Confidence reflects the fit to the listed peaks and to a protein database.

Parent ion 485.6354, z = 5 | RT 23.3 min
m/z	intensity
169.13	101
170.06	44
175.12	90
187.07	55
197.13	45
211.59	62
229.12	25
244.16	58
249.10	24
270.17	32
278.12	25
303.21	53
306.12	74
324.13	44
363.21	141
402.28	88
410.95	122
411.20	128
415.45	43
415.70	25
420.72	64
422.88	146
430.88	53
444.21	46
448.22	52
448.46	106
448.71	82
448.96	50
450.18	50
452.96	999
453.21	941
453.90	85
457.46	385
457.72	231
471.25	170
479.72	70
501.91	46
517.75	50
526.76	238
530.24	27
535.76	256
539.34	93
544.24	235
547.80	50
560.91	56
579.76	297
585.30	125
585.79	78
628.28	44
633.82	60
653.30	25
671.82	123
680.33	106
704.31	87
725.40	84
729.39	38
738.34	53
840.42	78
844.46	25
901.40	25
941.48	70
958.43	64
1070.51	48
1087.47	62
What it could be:
* KEHLDDYGEAPVETDGEHVKR (0.99)
Error: +2.2 ppm; Cleavages seen: 14 of 20; Protein match: Ski-like protein (SKIL, P12757); Location: 51-71; Taxon: Homo sapiens; Neutral mass: 2423.141 Da; Order not fixed by the main ion series: K1-D6, G16-E17
What each peak is: {"175.12": "y1", "270.17": "y4²⁺", "303.21": "y2", "306.12": "int(GEH-H2O)", "324.13": "int(GEH)", "363.21": "y6²⁺", "402.28": "y3", "420.72": "y7²⁺", "422.88": "y11³⁺", "471.25": "y8²⁺", "479.72": "b8²⁺", "526.76": "y9-H2O²⁺", "535.76": "y9²⁺", "539.34": "y4", "544.24": "b9²⁺", "579.76": "b10²⁺", "585.30": "y10²⁺", "628.28": "b11²⁺", "633.82": "y11²⁺", "725.40": "y6", "738.34": "b6", "840.42": "y7", "901.40": "b7", "941.48": "y8", "958.43": "b8", "1070.51": "y9", "1087.47": "b9"}

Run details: The sample was prepared from Homo sapiens. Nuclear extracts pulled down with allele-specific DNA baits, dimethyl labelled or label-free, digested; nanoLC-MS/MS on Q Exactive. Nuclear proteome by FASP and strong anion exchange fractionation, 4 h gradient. The sample: strain: LoVo. The peptides result from digestion with trypsin. Spectra were acquired by HCD fragmentation.